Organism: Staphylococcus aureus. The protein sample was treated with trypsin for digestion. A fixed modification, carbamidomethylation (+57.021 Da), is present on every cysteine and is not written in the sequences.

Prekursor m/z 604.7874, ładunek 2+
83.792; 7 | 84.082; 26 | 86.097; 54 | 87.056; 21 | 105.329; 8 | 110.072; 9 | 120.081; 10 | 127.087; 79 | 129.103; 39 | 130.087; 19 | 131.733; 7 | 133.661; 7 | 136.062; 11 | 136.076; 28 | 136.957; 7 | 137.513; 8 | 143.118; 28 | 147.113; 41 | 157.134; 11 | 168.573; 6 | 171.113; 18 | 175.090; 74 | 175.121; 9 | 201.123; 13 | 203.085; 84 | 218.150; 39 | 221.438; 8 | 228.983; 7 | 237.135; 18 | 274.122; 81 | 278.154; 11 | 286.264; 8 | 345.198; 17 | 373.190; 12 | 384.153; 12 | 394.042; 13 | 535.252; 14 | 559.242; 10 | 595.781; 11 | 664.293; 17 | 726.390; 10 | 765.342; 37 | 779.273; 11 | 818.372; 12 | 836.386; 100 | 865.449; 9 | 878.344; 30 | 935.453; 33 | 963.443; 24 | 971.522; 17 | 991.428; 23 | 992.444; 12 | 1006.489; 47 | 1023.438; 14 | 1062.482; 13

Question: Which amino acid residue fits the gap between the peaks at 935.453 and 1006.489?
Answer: The residue matching the gap of 71.036 is alanine (A), residue mass 71.037.

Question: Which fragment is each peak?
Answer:
K-NH3 immonium: 84.082
y1-H2O: 129.103
y1-NH3: 130.087
AV-CO internal: 143.118
y1: 147.113
AV internal: 171.113
a2: 175.090
b2: 203.085
b3: 274.122
y2: 278.154
a4: 345.198
b4: 373.190
y4: 535.252
p-H2O++: 595.781
y5: 664.293
y6: 765.342
y7-H2O: 818.372
y7: 836.386
y8: 935.453
y9: 1006.489

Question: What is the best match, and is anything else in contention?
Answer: AMAVATEQEMK (confident)

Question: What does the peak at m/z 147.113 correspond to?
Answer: m/z 147.113 corresponds to y1, i.e. the last residue (K), charge 1+.

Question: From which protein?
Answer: Flotillin-like protein FloA (floA, Q99TS3), residues 254 to 264.

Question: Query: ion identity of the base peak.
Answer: At m/z 836.386 the ion is y7, which denotes the last 7 residues (ATEQEMK), charge 1+.